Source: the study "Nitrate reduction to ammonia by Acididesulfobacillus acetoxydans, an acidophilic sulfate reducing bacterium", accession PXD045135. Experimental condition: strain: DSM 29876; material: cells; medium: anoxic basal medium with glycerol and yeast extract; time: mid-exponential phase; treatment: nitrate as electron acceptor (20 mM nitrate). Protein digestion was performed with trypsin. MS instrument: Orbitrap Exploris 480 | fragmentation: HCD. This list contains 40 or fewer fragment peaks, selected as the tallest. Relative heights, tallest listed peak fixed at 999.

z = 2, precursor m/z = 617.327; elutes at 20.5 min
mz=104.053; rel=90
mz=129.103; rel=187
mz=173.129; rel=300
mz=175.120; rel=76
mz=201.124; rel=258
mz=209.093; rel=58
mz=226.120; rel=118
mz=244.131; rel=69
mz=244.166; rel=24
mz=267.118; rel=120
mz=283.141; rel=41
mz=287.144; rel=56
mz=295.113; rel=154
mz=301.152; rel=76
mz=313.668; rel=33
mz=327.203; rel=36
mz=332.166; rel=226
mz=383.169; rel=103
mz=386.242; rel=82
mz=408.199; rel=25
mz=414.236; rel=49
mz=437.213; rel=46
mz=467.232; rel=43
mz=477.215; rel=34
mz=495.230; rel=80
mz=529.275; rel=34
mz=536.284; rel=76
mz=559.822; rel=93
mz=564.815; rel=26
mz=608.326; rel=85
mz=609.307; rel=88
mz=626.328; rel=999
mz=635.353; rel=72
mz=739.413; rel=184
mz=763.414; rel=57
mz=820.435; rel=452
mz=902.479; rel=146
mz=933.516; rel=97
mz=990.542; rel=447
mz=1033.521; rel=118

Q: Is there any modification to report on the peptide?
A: No modifications to list.

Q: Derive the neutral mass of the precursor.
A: With 1.00728 as the proton mass, (m/z − 1.00728) × 2 = 1232.639 Da.

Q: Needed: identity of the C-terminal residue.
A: Lysine, written K.

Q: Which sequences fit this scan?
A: SIMYIPGNNPK
Estimated confidence: very likely, 90%

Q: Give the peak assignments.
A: immonium M = 104.053; y1-H2O = 129.103; a2 = 173.129; b2 = 201.124; y2 = 244.166; internal MY-CO = 267.118; internal MY = 295.113; y6 2+ = 313.668; b3 = 332.166; internal PGNN = 383.169; internal IMY = 408.199; a4 = 467.232; b4-H2O = 477.215; b4 = 495.230; y5 = 529.275; y6-NH3 = 609.307; y6 = 626.328; y7 = 739.413; y8 = 902.479; y9 = 1033.521
Probably co-isolated: DKGIGQVVFDR/2 at m/z 617.33, with y1 = 175.120; b2 = 244.131; b3 = 301.152; b4 = 414.236; y3 = 437.213; y4 = 536.284; y5 = 635.353; y6 = 763.414; y7 = 820.435; y8 = 933.516; y9 = 990.542